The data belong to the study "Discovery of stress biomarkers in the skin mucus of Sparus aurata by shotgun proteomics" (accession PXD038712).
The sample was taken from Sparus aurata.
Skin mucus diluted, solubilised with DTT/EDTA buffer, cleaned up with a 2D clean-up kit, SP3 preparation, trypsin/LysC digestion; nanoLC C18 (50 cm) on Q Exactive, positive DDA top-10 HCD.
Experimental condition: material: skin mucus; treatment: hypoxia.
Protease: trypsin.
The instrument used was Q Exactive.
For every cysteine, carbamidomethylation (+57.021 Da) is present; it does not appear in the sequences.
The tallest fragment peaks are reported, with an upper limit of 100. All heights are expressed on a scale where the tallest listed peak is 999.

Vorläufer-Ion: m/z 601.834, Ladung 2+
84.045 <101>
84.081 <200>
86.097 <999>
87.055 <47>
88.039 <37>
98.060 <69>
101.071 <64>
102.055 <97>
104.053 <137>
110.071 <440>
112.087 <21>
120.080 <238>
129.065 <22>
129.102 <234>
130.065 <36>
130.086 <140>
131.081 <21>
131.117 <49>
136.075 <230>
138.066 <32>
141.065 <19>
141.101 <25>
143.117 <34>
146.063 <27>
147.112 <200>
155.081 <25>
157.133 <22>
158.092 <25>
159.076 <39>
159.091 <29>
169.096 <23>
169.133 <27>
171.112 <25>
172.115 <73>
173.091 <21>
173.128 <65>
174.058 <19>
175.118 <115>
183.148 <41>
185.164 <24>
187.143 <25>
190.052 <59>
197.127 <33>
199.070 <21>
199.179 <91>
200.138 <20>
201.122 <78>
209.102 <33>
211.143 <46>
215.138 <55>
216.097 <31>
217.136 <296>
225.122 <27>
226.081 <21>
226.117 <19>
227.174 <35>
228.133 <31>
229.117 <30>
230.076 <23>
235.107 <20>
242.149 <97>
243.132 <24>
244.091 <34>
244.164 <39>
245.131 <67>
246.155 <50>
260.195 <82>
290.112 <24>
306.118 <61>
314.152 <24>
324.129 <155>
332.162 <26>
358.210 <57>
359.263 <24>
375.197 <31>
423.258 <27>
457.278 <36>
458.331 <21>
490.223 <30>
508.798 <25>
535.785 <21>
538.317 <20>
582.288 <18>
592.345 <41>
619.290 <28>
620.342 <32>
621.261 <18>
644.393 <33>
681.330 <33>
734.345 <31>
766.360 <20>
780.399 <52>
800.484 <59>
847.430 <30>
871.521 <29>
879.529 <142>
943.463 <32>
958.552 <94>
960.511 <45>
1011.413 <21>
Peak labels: immonium K-NH3 at 84.081, immonium L/I at 86.097, a1 at 88.039, immonium H at 110.071, immonium F at 120.080, y1-H2O at 129.102, y1-NH3 at 130.086, immonium Y at 136.075, y1 at 147.112, a2 at 159.076, internal PL-CO at 183.148, internal AH at 209.102, internal PL at 211.143, y2 at 260.195, b3-H2O at 306.118, b3 at 324.129, b6-H2O^2 at 332.162, internal PLF at 358.210, y3 at 423.258, internal PLFV at 457.278, y8^2 at 508.798, internal PLFVY at 620.342, b6 at 681.330, b7 at 780.399, y7 at 879.529, b8 at 943.463
Proposed sequence: DAHPLFVYLK
Confidence in the match: 99%
Modified residues: none
Theoretical neutral mass: 1201.6495 Da
Matched intensity: 53%
Cleavages seen: 6 of 9
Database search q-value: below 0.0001
Observed mass: 1201.653 Da